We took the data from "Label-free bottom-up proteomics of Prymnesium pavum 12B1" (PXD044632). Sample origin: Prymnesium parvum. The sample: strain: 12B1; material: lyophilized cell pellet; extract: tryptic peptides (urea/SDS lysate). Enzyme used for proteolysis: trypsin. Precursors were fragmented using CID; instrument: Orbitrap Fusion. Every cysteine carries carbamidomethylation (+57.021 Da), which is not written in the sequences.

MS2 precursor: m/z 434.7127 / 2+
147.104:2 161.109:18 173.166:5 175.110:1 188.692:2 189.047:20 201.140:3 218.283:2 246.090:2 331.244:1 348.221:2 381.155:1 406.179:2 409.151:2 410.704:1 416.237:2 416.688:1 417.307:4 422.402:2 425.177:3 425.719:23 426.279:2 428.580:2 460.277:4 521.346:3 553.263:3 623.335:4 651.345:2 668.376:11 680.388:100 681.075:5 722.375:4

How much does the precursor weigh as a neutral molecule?
The neutral mass is 867.411 Da, from (m/z − 1.00728) × 2.

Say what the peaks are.
331.244 [y3]; 460.277 [y4]; 623.335 [y5]; 680.388 [y6]; 246.090 [b3]; 409.151 [b4]; 381.155 [a4]; 425.719 [precursor-H2O++]

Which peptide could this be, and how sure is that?
GMGYELAK [high]